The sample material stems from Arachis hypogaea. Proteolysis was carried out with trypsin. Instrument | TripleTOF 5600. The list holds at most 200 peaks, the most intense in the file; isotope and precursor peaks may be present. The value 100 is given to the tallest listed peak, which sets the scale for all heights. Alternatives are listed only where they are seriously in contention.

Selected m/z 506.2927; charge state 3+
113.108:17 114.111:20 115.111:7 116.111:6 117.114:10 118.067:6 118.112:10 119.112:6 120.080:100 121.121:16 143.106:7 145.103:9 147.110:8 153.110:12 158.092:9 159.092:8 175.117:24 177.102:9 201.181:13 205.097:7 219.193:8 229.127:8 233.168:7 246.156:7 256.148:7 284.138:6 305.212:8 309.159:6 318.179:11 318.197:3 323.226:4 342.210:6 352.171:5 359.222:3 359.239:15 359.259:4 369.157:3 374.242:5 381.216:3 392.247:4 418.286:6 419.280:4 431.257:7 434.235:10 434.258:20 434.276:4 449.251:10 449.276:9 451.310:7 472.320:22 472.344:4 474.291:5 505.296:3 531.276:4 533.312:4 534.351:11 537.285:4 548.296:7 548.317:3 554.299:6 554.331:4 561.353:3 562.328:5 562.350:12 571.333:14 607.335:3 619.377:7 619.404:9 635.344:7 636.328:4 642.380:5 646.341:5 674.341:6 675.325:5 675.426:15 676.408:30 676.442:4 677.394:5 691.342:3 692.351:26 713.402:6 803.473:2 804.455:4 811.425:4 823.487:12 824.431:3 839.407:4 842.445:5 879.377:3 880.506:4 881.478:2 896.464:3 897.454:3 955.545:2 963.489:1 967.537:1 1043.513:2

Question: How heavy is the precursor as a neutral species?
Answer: Subtract 1.00728 from the m/z and multiply the result by 3: 1515.856 Da.

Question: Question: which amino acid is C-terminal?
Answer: Arginine, written R.

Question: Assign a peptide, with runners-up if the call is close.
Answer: [iTRAQ8plex]-SGLIEAAPWIR
Reliability: firm

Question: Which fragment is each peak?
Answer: 175.117 = y1, 114.111 = reporter, 113.108 = reporter, 121.121 = reporter, 675.426 = b4, 571.333 = y4, 562.350 = b3, 534.351 = a3, 117.114 = reporter, 118.112 = reporter, 158.092 = y1-NH3, 449.276 = b2, 159.092 = imm. W, 229.127 = y3-NH3++, 305.212 = tag ion, 115.111 = reporter, 431.257 = b2-H2O, 119.112 = reporter, 554.299 = y4-NH3, 713.402 = y6, 116.111 = reporter, 474.291 = y3, 842.445 = y7, 642.380 = y5, 804.455 = b5, 554.331 = y10-H2O++, 392.247 = b1, 824.431 = y7-H2O, 955.545 = y8

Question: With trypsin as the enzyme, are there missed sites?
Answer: It has none.

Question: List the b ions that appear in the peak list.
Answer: b1, b2, b3, b4 and b5.

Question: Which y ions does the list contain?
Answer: y1, y3, y4, y5, y6, y7 and y8.